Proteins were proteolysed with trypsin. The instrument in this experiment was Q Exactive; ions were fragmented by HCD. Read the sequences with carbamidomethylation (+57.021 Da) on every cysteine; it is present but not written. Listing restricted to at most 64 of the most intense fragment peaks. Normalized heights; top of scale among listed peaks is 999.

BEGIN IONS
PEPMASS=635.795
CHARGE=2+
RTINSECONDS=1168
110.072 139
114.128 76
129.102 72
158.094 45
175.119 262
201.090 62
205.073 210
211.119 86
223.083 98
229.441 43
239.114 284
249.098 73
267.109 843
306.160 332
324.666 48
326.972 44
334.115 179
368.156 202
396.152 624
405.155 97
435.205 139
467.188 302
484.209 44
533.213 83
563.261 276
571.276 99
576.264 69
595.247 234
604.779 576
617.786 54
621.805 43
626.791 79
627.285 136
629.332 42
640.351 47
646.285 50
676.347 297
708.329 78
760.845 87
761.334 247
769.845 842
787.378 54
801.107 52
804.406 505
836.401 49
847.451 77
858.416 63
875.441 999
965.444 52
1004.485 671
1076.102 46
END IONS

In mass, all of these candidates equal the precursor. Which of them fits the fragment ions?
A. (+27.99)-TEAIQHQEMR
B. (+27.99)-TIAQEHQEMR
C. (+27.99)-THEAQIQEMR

Select C ((+27.99)-THEAQIQEMR).

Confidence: good, 90%
Labelled peaks:
m/z 175.119: y1 +R
m/z 306.160: y2 +M
m/z 435.205: y3 +E
m/z 563.261: y4 +Q
m/z 676.347: y5 +I
m/z 804.406: y6 +Q
m/z 875.441: y7 +A
m/z 1004.485: y8 +E
m/z 571.276: y9++ +H
m/z 267.109: b2 +(+27.99)-TH
m/z 396.152: b3 +E
m/z 467.188: b4 +A
m/z 595.247: b5 +Q
m/z 708.329: b6 +I
m/z 836.401: b7 +Q
m/z 965.444: b8 +E
m/z 158.094: y1-NH3
m/z 787.378: y6-NH3
m/z 858.416: y7-NH3
m/z 249.098: b2-H2O
m/z 239.114: a2
m/z 368.156: a3
m/z 626.791: precursor-H2O++
m/z 627.285: precursor-NH3++
m/z 110.072: immonium H